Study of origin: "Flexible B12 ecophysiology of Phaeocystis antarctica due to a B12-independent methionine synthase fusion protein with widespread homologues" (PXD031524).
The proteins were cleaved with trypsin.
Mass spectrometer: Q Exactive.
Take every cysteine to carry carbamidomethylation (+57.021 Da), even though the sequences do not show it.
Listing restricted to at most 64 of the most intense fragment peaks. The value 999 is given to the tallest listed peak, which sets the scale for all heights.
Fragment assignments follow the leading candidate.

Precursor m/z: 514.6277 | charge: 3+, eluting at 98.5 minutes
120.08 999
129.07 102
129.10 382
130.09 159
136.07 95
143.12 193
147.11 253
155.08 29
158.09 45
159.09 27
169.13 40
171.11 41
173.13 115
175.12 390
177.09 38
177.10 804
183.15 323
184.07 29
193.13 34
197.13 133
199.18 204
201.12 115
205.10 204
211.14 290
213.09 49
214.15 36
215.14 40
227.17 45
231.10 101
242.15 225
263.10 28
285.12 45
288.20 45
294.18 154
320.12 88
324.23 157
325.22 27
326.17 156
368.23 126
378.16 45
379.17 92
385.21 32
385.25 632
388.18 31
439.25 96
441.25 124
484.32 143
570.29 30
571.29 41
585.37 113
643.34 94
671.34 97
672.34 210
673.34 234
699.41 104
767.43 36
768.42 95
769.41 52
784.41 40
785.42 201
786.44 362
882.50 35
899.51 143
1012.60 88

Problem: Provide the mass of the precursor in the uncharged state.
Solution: The m/z less the proton mass (1.00728), all multiplied by 3, is 1540.861 Da.

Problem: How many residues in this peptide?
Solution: Residues: 14.

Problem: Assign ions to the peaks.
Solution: {"175.12": "y1", "288.20": "y2", "385.25": "y3", "193.13": "y3++", "484.32": "y4", "585.37": "y5", "699.41": "y6", "786.44": "y7", "205.10": "b2", "320.12": "b3", "643.34": "b6", "158.09": "y1-NH3", "368.23": "y3-NH3", "769.41": "y7-NH3", "882.50": "y8-NH3", "177.10": "a2", "169.13": "int VP-CO", "173.13": "int LS-CO", "183.15": "int PL-CO", "197.13": "int VP", "199.18": "int LL-CO", "201.12": "int LS", "211.14": "int PL", "213.09": "int DP", "227.17": "int LL", "263.10": "int FD", "324.23": "int PLL", "326.17": "int DPL", "439.25": "int DPLL", "120.08": "imm F"}

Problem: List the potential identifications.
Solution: GFDPLLLSNTVPLR
Certainty: 99%
Alternative assignments: -

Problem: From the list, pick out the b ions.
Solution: b2, b3 and b6.

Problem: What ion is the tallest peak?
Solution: Ion imm F is the peak at m/z 120.08: the immonium ion of phenylalanine.

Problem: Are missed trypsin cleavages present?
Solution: Zero.

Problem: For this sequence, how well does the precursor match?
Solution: Using the theoretical m/z of 514.6277, one obtains an error of 0.0 ppm.